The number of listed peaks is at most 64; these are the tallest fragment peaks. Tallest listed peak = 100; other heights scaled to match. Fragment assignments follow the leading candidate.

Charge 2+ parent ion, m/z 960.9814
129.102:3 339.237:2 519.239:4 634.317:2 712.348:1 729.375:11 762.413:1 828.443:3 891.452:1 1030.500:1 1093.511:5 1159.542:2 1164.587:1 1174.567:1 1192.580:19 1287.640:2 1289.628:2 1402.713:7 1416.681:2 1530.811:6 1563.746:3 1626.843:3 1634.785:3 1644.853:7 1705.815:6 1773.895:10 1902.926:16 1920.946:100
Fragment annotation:
- PLK internal, 339.237
- y4, 519.239
- b6, 634.317
- y6-NH3, 712.348
- y6, 729.375
- b7, 762.413
- y7, 828.443
- b8, 891.452
- y9, 1030.500
- b10, 1093.511
- y10, 1159.542
- a11, 1164.587
- b11-H2O, 1174.567
- b11, 1192.580
- y11, 1287.640
- b12, 1289.628
- b13, 1402.713
- y12, 1416.681
- b14, 1530.811
- y13, 1563.746
- b15-H2O, 1626.843
- y14, 1634.785
- b15, 1644.853
- y15, 1705.815
- b16, 1773.895
- precursor, 1920.946
Ranking:
1) SKAAFEKESDVPLKNEE	0.99
Formula: C83H133N21O31 | Calculated mass: 1919.9476 Da | Precursor mass error: +0.3 ppm | Bond coverage: 14 of 16 | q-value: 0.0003 | Source protein: Myeloid-derived growth factor (MYDGF, P62248) | Observed mass: 1919.948 Da

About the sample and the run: Organism: Bos taurus. A protease was not used on the sample before the peptides were measured.